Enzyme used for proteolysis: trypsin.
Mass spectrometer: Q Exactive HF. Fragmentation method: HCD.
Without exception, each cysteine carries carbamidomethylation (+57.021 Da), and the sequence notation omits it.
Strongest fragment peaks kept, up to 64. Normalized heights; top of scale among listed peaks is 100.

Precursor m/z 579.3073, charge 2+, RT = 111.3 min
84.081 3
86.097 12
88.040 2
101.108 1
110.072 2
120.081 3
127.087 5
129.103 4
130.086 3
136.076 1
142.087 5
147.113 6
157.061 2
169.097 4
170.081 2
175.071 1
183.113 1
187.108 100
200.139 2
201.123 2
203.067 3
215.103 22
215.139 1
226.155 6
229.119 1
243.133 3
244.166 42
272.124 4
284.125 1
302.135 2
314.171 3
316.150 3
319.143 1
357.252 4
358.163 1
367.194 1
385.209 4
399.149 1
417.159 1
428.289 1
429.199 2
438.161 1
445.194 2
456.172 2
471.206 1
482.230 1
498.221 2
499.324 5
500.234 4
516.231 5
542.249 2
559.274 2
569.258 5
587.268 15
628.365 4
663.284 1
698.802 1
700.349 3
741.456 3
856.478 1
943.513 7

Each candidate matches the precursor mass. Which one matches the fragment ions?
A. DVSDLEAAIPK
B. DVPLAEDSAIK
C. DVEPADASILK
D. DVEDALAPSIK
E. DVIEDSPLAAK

A, sequence DVSDLEAAIPK.

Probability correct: 0.99
What each peak is: a2 = 187.108 | y2 = 244.166 | b2 = 215.103 | imm(L/I) = 86.097 | y9 = 943.513 | y2-H2O = 226.155 | y1 = 147.113 | y5 = 499.324 | int. LEAA = 385.209 | y6 = 628.365 | y1-H2O = 129.103 | int. EAA = 272.124 | y3 = 357.252 | int. SDL = 316.150 | int. LE = 243.133 | int. SD = 203.067 | int. LEA = 314.171 | y7 = 741.456 | imm(K-NH3) = 84.081 | y1-NH3 = 130.086 | int. DLEA = 429.199 | int. SDLE = 445.194 | a1 = 88.040 | b3 = 302.135 | int. DL-CO = 201.123 | int. DL = 229.119 | int. DLE = 358.163 | y8 = 856.478 | int. SD-CO = 175.071 | b3-H2O = 284.125 | imm(K) = 101.108 | y4 = 428.289 | b4 = 417.159 | b4-H2O = 399.149 | int. LE-CO = 215.139